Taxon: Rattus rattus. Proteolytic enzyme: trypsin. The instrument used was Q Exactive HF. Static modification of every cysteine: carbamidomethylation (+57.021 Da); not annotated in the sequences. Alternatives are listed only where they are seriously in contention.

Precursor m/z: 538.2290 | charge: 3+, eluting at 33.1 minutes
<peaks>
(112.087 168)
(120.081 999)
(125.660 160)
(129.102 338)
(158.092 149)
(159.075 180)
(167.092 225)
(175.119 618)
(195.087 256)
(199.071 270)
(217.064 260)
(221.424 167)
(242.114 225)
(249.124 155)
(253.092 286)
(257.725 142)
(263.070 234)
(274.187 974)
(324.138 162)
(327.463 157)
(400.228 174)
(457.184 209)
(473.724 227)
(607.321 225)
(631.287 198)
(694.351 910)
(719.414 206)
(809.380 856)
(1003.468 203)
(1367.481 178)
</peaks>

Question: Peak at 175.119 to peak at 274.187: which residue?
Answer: Gap: 99.068 | Match: valine (V) | Residue mass: 99.068

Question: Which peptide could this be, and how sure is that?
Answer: M[Oxidation]DAEFGHDSGFEVR, probability 99%

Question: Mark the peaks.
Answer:
ion	m/z
y1	175.119
y2	274.187
y5	607.321
y6	694.351
y7	809.380
y8++	473.724
y9	1003.468
b2	263.070
y1-NH3	158.092
y11-H2O++	631.287
b2-CH4SO	199.071
internal GH-CO	167.092
internal GH	195.087
internal HD	253.092
internal FGHD	457.184
R-NH3 immonium	112.087
F immonium	120.081

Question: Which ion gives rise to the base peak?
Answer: The peak at m/z 120.081 belongs to F immonium, i.e. the immonium ion of phenylalanine.